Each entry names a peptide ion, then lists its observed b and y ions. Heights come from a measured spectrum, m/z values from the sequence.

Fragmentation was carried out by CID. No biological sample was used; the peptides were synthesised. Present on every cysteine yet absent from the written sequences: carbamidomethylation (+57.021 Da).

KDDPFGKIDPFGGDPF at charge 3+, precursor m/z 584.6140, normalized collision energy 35
166.09 1 y1
244.13 1 b2
263.14 100 y2
302.14 1 b5++
330.65 1 b6++
359.16 6 b3
378.17 8 y3
394.70 2 b7++
435.19 2 y4
451.24 10 b8++
456.21 1 b4
492.21 11 y5
508.76 61 b9++
546.77 1 y10++
557.28 3 b10++
575.28 3 y11++
603.28 3 b5
630.82 20 b11++
639.28 1 y6
659.33 7 b12++
660.30 9 b6
687.84 14 b13++
697.34 2 y13++
736.33 32 y7
788.39 1 b7
793.88 82 b15++
812.37 1 y15++
851.36 5 y8
901.48 1 b8
964.44 3 y9
1016.50 3 b9
1092.54 1 y10
1113.56 1 b10
1149.56 1 y11

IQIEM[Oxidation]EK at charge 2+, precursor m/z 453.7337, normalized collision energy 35
147.11 1 y1
242.15 35 b2
276.16 1 y2
333.16 1 y5++
355.23 7 b3
397.19 7 y6++
423.19 3 y3
484.28 1 b4
552.23 17 y4
631.31 1 b5
665.32 100 y5
760.35 2 b6
793.38 6 y6

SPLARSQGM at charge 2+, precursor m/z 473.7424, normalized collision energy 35
150.06 7 y1
185.09 18 b2
207.08 21 y2
263.16 2 b5++
298.18 26 b3
325.16 1 y6++
335.14 16 y3
369.21 21 b4
370.71 16 b7++
381.70 61 y7++
399.22 15 b8++
422.17 15 y4
430.23 100 y8++
525.31 23 b5
578.27 46 y5
612.35 9 b6
649.31 87 y6
740.40 44 b7
762.39 59 y7
797.43 17 b8
859.45 3 y8

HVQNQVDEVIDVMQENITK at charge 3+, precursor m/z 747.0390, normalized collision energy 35
237.13 2 b2
238.15 1 y4++
240.12 1 b4++
248.16 15 y2
304.15 1 b5++
353.69 3 b6++
361.24 9 y3
365.19 2 b3
411.20 3 b7++
432.22 6 y7++
475.29 38 y4
479.24 2 b4
481.75 1 y8++
525.25 39 b9++
539.27 4 y9++
581.80 45 b10++
595.81 8 y10++
604.33 29 y5
607.29 7 b5
639.31 38 b11++
645.34 3 y11++
688.84 100 b12++
706.36 15 b6
732.39 56 y6
754.36 12 b13++
767.38 3 y13++
818.39 14 b14++
821.39 5 b7
863.43 48 y7
880.94 6 y15++
882.91 65 b15++
939.94 39 b16++
950.43 29 b8
962.50 37 y8
996.48 96 b17++
1047.00 44 b18++
1049.50 20 b9
1051.53 7 y18++
1077.52 24 y9
1162.59 6 b10
1190.61 11 y10
1277.61 9 b11
1289.68 1 y11
1376.68 6 b12
1507.72 1 b13
1760.87 1 y15

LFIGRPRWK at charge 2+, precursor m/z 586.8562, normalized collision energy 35
261.16 70 b2
293.68 2 y4++
294.19 3 b5++
333.19 19 y2
374.24 10 b3
400.24 10 y6++
420.76 100 b7++
431.27 15 b4
456.78 36 y7++
513.80 88 b8++
530.31 25 y8++
587.37 1 b5
684.42 7 b6
742.45 13 y5
799.47 20 y6
840.52 34 b7
912.55 39 y7
1026.60 22 b8
1059.62 1 y8